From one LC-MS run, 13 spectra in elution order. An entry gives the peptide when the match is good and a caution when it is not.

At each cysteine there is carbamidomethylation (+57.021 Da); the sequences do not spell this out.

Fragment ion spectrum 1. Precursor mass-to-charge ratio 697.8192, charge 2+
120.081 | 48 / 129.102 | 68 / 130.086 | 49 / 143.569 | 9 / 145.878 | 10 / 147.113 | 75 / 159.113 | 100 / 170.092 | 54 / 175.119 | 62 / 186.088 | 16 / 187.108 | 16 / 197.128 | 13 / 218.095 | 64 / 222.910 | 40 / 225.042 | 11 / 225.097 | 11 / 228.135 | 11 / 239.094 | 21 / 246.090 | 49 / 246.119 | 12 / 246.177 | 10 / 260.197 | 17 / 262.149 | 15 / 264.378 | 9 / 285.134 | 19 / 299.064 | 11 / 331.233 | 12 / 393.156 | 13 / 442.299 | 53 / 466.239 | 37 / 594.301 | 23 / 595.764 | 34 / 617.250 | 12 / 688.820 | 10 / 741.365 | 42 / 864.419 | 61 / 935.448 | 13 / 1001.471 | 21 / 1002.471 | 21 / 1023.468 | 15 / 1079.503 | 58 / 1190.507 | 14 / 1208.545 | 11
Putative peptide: NMFHSCTGQALK via the M+1 peak
Certainty: 99%
Other candidates: none close
Modifications: only the fixed ones
Matched intensity: 40%
Measured neutral mass: 1393.624 Da (M+1 peak)
Marked peaks: y1 147.113 | y1-H2O 129.102 | a2 218.095 | y8 864.419 | b2 246.090 | y1-NH3 130.086 | immonium F 120.081 | y9 isotope 1002.471 | y9 1001.471 | y2 260.197 | b3 393.156 | b5 617.250 | y3 331.233

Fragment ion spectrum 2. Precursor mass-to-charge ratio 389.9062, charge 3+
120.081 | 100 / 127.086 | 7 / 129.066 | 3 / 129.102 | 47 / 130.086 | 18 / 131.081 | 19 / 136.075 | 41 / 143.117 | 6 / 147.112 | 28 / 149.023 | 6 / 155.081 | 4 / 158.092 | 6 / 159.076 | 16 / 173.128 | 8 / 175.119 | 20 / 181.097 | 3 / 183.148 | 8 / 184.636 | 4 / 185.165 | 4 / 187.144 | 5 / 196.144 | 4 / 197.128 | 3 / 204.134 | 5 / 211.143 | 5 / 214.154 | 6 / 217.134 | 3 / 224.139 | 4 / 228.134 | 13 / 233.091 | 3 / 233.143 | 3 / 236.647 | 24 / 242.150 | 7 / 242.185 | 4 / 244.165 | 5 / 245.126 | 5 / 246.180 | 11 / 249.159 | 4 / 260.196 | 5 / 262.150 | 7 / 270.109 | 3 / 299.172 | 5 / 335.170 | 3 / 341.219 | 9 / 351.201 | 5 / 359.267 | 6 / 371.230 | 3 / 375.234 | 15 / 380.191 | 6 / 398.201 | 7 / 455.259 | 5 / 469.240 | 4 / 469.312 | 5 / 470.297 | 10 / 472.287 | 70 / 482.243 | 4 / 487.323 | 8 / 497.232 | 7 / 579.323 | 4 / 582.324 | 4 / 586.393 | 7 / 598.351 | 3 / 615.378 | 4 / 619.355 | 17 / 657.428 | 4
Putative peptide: IKGPN(+0.98)AVQLVK
Certainty: 95%
Other candidates: none close
Modifications: deamidation on N5
Mass error: -4.7 ppm
Matched intensity: 23%
Measured neutral mass: 1166.697 Da
Marked peaks: y1-H2O 129.102 | y1 147.112 | y1-NH3 130.086 | y2 246.180 | y4-NH3 470.297 | y4 487.323 | y5 586.393 | y3 359.267 | y4++ 244.165 | y4-H2O 469.312 | y9-NH3++ 455.259 | y6 657.428 | b6 582.324 | b2 242.185

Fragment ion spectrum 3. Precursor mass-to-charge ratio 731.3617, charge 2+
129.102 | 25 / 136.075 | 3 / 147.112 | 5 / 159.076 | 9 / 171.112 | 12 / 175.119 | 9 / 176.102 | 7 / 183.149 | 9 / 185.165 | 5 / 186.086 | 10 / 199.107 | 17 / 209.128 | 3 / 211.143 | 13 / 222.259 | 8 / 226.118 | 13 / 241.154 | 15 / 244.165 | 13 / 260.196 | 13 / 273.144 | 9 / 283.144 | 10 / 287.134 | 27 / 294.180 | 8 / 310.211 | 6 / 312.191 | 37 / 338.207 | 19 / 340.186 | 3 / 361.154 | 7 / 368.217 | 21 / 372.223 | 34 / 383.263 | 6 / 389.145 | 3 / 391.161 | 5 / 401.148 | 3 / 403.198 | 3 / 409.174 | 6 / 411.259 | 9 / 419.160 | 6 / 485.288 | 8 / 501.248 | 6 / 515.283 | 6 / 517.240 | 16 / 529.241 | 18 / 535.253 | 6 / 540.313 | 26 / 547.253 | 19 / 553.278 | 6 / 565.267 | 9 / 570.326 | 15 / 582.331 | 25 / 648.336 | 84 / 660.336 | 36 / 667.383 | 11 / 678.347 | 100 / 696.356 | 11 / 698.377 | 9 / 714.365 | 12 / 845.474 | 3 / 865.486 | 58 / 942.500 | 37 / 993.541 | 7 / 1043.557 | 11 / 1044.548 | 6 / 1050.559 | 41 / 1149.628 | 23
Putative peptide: TGQMTPFGTPAPQK via the M+1 peak
Certainty: 99%
Other candidates: none close
Modifications: none
Matched intensity: 18%
Measured neutral mass: 1460.709 Da (M+1 peak)
Marked peaks: y9 942.500 | y3 372.223 | b3 287.134 | y5 540.313 | y1-H2O 129.102 | y10 1043.557 | b2 159.076 | y7 698.377 | y1 147.112 | b4-NH3 401.148

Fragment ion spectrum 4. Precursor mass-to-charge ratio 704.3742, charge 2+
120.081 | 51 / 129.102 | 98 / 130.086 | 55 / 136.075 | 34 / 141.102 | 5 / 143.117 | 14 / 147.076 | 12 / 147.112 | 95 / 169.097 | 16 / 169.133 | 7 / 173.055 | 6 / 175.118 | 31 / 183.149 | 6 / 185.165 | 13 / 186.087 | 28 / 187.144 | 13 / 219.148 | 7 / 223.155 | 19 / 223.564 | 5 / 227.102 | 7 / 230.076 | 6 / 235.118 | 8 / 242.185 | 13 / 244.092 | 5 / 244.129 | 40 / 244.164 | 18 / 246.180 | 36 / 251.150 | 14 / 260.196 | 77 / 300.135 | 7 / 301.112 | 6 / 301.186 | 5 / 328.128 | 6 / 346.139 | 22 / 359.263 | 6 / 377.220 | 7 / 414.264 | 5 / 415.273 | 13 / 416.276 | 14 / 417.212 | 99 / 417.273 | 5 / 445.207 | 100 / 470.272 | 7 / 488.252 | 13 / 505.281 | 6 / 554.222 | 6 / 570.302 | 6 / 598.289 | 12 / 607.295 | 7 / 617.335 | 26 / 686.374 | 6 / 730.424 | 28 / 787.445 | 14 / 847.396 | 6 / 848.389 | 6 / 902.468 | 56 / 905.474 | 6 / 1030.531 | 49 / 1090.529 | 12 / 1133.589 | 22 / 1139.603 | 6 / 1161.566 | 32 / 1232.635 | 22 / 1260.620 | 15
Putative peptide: RLAEFLGDQMVK via the M+1 peak
Certainty: 99%
Other candidates: none close
Modifications: none
Matched intensity: 44%
Measured neutral mass: 1406.734 Da (M+1 peak)
Marked peaks: y1-H2O 129.102 | y1 147.112 | b8 902.468 | y1-NH3 130.086 | immonium F 120.081 | b9 1030.531 | y2 246.180 | b10 1161.566 | b6 730.424 | b5 617.335 | y11-H2O 1232.635 | b11 1260.620 | b7 787.445 | y4-NH3 488.252 | b4 470.272 | y3 377.220 | int GDQ 301.112 | y4 505.281

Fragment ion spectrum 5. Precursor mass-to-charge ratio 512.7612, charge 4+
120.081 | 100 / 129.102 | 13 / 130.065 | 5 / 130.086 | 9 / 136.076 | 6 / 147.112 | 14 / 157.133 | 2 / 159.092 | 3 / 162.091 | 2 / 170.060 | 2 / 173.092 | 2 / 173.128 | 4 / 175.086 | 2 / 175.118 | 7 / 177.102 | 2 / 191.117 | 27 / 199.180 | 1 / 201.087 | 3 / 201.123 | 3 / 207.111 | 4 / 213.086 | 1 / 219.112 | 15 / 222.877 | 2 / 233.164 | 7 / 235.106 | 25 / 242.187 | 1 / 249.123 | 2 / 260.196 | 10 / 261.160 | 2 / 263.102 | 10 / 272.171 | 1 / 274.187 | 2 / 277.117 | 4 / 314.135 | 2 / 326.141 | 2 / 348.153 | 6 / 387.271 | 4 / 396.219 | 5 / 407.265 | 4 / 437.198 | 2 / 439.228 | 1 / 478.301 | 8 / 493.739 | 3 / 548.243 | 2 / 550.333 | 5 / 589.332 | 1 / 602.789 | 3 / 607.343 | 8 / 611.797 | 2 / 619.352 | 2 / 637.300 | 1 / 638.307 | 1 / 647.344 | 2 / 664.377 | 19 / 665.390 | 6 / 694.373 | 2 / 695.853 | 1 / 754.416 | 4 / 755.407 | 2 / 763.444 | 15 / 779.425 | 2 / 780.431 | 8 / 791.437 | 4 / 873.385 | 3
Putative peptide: AFLSTHPHTETAFEAFLK via the M+1 peak
Certainty: 99%
Other candidates: none close
Modifications: none
Matched intensity: 60%
Measured neutral mass: 2047.016 Da (M+1 peak)
Marked peaks: immonium F 120.081 | a2 191.117 | b2 219.112 | y1 147.112 | y1-H2O 129.102 | y2 260.196 | y1-NH3 130.086 | y4 478.301 | y5 607.343 | int FL-CO 233.164 | int AFE 348.153 | y6 754.416 | y3 407.265 | int LS-CO 173.128 | int FE 277.117 | b11-H2O++ 602.789 | int LS 201.123 | int EA 201.087 | b11++ 611.797 | int FE-CO 249.123 | int TA 173.092 | int FL 261.160 | y2-H2O 242.187 | int LSTH 439.228 | b12-H2O++ 638.307 | y12++ 695.853 | y5-H2O 589.332

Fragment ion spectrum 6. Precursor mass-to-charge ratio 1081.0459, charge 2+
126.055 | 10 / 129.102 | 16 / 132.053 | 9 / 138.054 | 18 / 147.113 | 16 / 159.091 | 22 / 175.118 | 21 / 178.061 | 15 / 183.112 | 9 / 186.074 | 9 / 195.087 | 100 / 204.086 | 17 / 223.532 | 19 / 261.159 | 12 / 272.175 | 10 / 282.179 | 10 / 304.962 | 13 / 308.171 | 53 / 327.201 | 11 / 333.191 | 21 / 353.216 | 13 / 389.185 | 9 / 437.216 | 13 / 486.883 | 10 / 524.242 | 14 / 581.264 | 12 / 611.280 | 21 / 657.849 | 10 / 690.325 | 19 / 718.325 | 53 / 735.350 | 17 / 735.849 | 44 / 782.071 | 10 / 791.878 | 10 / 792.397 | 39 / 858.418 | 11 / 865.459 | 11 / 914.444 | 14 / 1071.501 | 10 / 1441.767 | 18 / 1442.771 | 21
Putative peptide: GHLESGHPELFHQLMLWK via the M+2 peak
Certainty: 99%
Other candidates: none close
Modifications: none
Matched intensity: 58%
Measured neutral mass: 2160.077 Da (M+2 peak)
Marked peaks: b2 195.087 | b3 308.171 | b7 718.325 | b13++ isotope 735.849 | immonium W 159.091 | y11 isotope 1442.771 | y2 333.191 | a7 690.325 | y11 1441.767 | b13++ 735.350 | y1 147.113 | y1-H2O 129.102 | b5 524.242 | b4 437.216 | int LF 261.159 | b6 581.264 | b14++ 791.878

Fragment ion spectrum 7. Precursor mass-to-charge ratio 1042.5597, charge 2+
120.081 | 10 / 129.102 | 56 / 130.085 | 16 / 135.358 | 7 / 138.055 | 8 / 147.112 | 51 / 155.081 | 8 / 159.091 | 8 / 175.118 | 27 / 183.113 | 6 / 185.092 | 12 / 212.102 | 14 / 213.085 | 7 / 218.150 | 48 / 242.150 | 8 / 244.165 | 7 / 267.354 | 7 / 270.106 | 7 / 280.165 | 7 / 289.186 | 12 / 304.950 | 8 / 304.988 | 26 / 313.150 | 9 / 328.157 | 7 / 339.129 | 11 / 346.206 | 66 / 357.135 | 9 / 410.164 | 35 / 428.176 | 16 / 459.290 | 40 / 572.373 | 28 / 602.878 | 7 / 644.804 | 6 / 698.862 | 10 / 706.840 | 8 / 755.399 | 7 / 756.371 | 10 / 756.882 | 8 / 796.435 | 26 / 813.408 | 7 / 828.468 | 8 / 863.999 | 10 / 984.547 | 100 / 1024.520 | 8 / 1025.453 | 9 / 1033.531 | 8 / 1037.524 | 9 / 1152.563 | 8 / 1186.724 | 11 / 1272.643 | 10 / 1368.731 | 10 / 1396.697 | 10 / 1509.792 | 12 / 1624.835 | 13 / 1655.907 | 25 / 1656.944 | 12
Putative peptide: DPGSAPSLGDRVPYVIIGAAK via the M+1 peak
Certainty: 99%
Other candidates: none close
Modifications: none
Matched intensity: 69%
Measured neutral mass: 2083.105 Da (M+1 peak)
Marked peaks: y20++ 984.547 | y4 346.206 | y1-H2O 129.102 | y1 147.112 | y2 218.150 | y5 459.290 | b5-H2O 410.164 | y6 572.373 | y16 1655.907 | b5 428.176 | y1-NH3 130.085 | b16 1624.835 | y3 289.186 | a2 185.092 | b4-H2O 339.129 | y11 1186.724 | b15++ 756.371 | y17++ 863.999 | b4 357.135 | int PGSA 313.150 | b12 1152.563 | int PG 155.081 | int IGA 242.150 | prec-NH3++ 1033.531 | y16++ 828.468 | b14++ 706.840 | b3 270.106 | b2 213.085

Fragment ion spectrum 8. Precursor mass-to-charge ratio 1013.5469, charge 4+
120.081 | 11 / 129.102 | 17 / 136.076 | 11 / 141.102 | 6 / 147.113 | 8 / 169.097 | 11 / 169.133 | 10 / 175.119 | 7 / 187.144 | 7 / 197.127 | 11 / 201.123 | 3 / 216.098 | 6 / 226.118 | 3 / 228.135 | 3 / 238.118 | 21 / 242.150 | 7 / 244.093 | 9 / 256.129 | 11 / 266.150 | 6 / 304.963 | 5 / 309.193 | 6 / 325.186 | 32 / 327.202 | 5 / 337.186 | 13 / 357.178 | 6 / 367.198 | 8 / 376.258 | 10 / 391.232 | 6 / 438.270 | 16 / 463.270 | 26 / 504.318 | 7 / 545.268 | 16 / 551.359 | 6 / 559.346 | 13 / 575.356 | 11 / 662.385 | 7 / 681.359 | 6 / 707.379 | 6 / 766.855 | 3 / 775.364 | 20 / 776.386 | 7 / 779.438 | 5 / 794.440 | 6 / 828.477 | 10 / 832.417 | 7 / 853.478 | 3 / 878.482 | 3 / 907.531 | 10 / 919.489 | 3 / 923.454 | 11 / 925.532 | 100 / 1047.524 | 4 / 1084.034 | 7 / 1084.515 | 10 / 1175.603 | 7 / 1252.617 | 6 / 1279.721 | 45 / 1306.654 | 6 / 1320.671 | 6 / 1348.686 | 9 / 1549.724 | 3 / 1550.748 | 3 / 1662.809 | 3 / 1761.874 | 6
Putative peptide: KYVLASQEQQMNEIVTIDQPVQIIPASVPPATPTTIK via the M+3 peak
Certainty: 90%
Other candidates: none close
Modifications: none
Matched intensity: 74%
Measured neutral mass: 4050.158 Da (M+3 peak)
Marked peaks: y9 925.532 | y13 1279.721 | int QPV 325.186 | y9++ 463.270 | int PAS-H2O 238.118 | b13++ 775.364 | y1-H2O 129.102 | int PVQI 438.270 | y5 559.346 | int PA 169.097 | b5 575.356 | int PV 197.127 | immonium Y 136.076 | int PAS 256.129 | b16-NH3++ 923.454 | y8 828.477 | int PV-CO 169.133 | y9-H2O 907.531 | int NE 244.093 | int PPAT 367.198 | y1 147.113 | b4 504.318 | b10 1175.603 | int QI 242.150 | b6 662.385 | int PA-CO 141.102 | int SQ 216.098 | b3 391.232 | b11 1306.654 | int PPA 266.150 | int NEI 357.178 | b15 1761.874 | b8 919.489 | int VT 201.123 | b14 1662.809 | int VQ 228.135 | int QP 226.118 | b13 1549.724 | b13-NH3++ 766.855

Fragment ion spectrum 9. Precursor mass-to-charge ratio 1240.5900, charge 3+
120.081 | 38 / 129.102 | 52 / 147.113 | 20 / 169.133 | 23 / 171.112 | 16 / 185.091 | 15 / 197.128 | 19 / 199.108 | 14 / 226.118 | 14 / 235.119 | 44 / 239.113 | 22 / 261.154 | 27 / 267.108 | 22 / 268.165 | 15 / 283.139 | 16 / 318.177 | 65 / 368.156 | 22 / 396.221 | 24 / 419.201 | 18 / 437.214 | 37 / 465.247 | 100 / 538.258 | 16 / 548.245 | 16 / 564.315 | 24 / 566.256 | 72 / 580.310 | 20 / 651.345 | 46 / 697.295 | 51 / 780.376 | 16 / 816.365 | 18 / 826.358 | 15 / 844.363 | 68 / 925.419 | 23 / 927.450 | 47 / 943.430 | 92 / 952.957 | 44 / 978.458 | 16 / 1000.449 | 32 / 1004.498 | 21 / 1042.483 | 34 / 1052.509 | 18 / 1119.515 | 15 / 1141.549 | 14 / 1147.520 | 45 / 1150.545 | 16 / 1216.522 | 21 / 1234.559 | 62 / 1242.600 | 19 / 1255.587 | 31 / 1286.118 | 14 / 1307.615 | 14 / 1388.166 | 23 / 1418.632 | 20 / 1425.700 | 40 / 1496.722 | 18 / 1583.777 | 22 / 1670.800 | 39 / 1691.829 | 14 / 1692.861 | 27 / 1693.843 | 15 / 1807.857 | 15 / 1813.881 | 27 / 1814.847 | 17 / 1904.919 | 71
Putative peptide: TPTHEMFVGFSPSPVAQPHSSAGLNVDFESVFGNK via the M+2 peak
Certainty: 99%
Other candidates: none close
Modifications: none
Matched intensity: 90%
Measured neutral mass: 3718.748 Da (M+2 peak)
Marked peaks: y4 465.247 | b8 943.430 | b5 566.256 | y18 1904.919 | b7 844.363 | y3 318.177 | b11 1234.559 | y1-H2O 129.102 | b6 697.295 | y8 927.450 | y6 651.345 | b10 1147.520 | y18++ 952.957 | int PH 235.119 | y13 1425.700 | y16 1670.800 | immonium F 120.081 | b4 437.214 | y9 1042.483 | b9 1000.449 | y11 1255.587 | b17 1813.881 | y2 261.154 | y5 564.315 | int PVAQ 396.221 | int PV-CO 169.133 | y27++ 1388.166 | b8-H2O 925.419 | int TH 239.113 | y15 1583.777 | int THE 368.156 | int HE 267.108 | int PSPVAQ 580.310 | y1 147.113 | b13 1418.632 | int PV 197.128 | y24++ 1242.600 | y14 1496.722 | y20++ 1052.509 | a7 816.365 | b4-H2O 419.201 | a2 171.112 | y7 780.376 | b5-H2O 548.245 | a5 538.258 | int PVA 268.165 | y17 1807.857 | int SP 185.091 | b7-H2O 826.358 | b2 199.108 | y25++ 1286.118 | y10 1141.549 | int QP 226.118

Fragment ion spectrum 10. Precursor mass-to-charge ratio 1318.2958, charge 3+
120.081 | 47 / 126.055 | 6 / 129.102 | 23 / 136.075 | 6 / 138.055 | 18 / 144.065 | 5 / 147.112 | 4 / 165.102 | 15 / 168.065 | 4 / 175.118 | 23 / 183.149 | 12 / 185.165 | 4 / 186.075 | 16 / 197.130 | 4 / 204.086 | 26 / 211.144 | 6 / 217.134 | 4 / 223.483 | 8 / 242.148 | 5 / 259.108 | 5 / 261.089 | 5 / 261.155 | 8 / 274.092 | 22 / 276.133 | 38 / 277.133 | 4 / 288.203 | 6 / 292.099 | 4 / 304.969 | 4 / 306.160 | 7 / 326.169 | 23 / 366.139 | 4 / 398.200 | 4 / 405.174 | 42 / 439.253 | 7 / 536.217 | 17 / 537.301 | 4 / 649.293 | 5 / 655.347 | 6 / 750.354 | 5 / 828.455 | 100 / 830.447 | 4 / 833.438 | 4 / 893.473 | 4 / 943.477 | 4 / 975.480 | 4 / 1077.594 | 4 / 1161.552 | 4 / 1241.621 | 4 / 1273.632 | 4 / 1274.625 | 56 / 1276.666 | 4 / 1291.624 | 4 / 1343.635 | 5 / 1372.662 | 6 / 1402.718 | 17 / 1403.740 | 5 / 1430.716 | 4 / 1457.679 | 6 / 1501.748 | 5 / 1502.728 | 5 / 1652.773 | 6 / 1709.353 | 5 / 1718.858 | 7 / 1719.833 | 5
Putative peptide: FQEMIETTLDMDQVENHEFLVKPSFDPNLSELR via the M+1 peak
Certainty: 90%
Other candidates: none close
Modifications: none
Matched intensity: 51%
Measured neutral mass: 3951.866 Da (M+1 peak)
Marked peaks: y7 828.455 | y11 1274.625 | immonium F 120.081 | b3 405.174 | b2 276.133 | y1 175.118 | b4 536.217 | y12 1402.718 | y2 288.203 | y23++ 1372.662 | int EM 261.089 | b2-NH3 259.108 | b5 649.293 | y8 943.477

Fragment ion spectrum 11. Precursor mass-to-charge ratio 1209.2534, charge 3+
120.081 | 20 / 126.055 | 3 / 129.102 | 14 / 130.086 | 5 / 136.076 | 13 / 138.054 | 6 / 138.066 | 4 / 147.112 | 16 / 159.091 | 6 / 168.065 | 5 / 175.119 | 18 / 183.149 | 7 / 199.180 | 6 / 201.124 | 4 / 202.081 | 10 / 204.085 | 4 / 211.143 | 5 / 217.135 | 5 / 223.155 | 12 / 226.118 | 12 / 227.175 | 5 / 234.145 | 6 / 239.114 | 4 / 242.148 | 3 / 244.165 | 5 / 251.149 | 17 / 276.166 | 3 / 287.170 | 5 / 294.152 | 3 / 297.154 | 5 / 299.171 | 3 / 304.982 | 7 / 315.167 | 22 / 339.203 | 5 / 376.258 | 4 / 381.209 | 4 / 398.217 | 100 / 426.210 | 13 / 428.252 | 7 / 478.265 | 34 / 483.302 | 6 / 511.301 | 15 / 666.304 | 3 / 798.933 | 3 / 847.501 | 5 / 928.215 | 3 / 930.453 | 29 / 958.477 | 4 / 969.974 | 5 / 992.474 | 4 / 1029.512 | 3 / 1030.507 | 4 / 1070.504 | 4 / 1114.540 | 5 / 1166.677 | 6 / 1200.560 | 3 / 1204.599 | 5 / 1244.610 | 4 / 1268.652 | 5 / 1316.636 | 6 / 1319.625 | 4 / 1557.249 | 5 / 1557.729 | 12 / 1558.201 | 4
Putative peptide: IFHLPLQEDTYVEVDLEHEWTVPSHMPFSK via the M+2 peak
Certainty: 90%
Other candidates: none close
Modifications: none
Matched intensity: 58%
Measured neutral mass: 3624.738 Da (M+2 peak)
Marked peaks: b3 398.217 | y4 478.265 | y8 930.453 | immonium F 120.081 | int HL 251.149 | y1 147.112 | b4 511.301 | y1-H2O 129.102 | immonium Y 136.076 | int HL-CO 223.155 | int LP-CO 183.149 | y11 1316.636 | y2 234.145 | immonium W 159.091 | y26++ 1557.249 | int LP 211.143 | int PLQ 339.203 | y1-NH3 130.086 | int TV 201.124 | y9 isotope 1030.507 | y3 381.209 | int LQ 242.148 | y9 1029.512

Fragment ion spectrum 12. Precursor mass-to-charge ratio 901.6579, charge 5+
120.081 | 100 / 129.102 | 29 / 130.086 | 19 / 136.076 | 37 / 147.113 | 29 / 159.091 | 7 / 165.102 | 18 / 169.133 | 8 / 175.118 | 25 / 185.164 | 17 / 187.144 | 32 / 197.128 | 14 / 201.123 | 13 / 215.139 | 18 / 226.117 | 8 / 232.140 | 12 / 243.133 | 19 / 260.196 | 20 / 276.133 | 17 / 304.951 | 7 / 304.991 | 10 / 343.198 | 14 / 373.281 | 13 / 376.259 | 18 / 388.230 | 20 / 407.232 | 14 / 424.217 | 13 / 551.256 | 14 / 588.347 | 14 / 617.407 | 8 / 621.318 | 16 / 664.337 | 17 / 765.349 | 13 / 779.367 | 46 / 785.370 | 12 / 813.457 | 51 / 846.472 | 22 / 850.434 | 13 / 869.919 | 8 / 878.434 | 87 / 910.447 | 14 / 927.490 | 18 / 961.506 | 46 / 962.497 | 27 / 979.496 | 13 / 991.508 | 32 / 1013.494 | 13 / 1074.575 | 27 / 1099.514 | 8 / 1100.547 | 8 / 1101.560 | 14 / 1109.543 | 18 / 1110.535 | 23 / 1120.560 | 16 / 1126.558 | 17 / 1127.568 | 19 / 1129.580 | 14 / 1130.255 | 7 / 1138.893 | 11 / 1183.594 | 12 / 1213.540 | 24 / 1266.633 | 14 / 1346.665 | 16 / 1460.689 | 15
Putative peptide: NLLEMTFECQNLGKLTTVQIGHDNSGLLAKWLVDCVMVR via the M+1 peak
Certainty: 55%
Other candidates: none close
Measured neutral mass: 4503.253 Da (M+1 peak)
Marked peaks: immonium F 120.081 | y7 878.434 | y6 779.367 | y8 991.508 | y1 175.118 | y5 664.337 | immonium W 159.091

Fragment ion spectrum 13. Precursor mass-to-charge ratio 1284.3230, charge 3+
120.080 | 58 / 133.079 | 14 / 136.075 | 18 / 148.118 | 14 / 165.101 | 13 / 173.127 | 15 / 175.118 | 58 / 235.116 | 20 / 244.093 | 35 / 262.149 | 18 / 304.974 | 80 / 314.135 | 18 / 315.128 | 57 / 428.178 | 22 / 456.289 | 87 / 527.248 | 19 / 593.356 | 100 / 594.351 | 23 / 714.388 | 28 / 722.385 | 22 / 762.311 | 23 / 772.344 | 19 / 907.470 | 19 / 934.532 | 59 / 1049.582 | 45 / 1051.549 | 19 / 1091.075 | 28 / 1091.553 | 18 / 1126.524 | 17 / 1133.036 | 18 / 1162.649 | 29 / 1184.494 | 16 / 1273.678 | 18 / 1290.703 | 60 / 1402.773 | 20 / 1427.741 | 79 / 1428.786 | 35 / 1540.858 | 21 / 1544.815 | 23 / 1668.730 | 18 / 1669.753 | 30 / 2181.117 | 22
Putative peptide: DQASSLCPWPHYLLPDTNVLLHQIDVLEHPAIR via the M+3 peak
Certainty: 55%
Other candidates: DQASSLCPWPHYLLPDTN(+0.98)VLLHQIDVLEHPAIR via the M+2 peak, 35%
Measured neutral mass: 3849.947 Da (M+3 peak)
Marked peaks (top candidate): y5 593.356 | y4 456.289 | y11 1290.703 | y8 934.532 | y1 175.118 | b3 315.128 | y9 1049.582 | b2 244.093 | y10 1162.649 | y12++ 714.388 | b7 762.311 | int PDTN 428.178 | y6 722.385 | y13 1540.858 | int PH 235.116 | y11-NH3 1273.678 | immonium Y 136.075 | int PDT 314.135

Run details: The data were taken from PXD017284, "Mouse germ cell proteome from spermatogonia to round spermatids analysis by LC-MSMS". The sample originates from Mus musculus. Proteomic profiling of mouse male germ cells isolated at nine sub-stages of spermatogenesis, from spermatogonia through meiosis to round spermatids. Each sample's peptides were split into five high-pH fractions and each fraction was analysed three times. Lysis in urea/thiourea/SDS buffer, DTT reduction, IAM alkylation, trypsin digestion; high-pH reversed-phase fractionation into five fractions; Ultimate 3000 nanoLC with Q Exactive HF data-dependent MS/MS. Recorded for this sample: material: male germ cells; fraction: fraction 4. The proteins had been digested by trypsin. MS instrument: Q Exactive HF | fragmentation: HCD.